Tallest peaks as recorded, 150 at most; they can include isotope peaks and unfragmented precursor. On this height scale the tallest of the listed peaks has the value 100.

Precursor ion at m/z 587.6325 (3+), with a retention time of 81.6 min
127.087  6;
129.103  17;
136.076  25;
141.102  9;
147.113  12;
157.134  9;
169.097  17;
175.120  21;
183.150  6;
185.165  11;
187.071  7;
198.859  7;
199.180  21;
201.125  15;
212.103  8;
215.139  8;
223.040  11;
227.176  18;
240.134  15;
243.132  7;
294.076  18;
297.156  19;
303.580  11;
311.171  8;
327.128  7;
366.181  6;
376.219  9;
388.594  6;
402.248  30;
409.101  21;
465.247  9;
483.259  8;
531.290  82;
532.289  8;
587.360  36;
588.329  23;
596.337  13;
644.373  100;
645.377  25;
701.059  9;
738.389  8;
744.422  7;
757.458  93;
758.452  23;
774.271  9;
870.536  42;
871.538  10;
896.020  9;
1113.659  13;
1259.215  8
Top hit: AC[+47.9847]ADPAAGSVILLENLR
Estimated probability: 90%
Modifications: trioxidation on C2; Molecular formula: C73H125N21O27S; Theoretical neutral mass: 1759.8774 Da; Bonds covered: 10 of 16; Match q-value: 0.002; Neutral mass: 1759.876 Da; Order taken from the database: A1-C2, P5-A7, G8-V10, N15-L16
Ion assignments:
141.10  internal-PA-CO
169.10  internal-PA
175.12  y(1)
187.07  internal-AD
199.18  internal-IL-CO
215.14  internal-LE-CO
223.04  b(2)
227.18  internal-IL
240.13  internal-PAA
243.13  internal-LE
294.08  b(3)
297.16  internal-PAAG
402.25  y(3)
409.10  b(4)
483.26  internal-PAAGSV
531.29  y(4)
532.29  y(4) 13C
644.37  y(5)
645.38  y(5) 13C
757.46  y(6)
774.27  b(9)-H2O
870.54  y(7)
871.54  y(7) 13C
1113.66  y(10)

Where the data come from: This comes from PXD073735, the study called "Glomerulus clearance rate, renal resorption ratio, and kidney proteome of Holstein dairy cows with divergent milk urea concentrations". Sample source (organism): Bos taurus. Experimental condition: strain: German Holstein; material: kidney cortex and medulla; medium: total mixed ration, 15% crude protein. The digesting enzyme was trypsin. MS instrument: Q Exactive HF.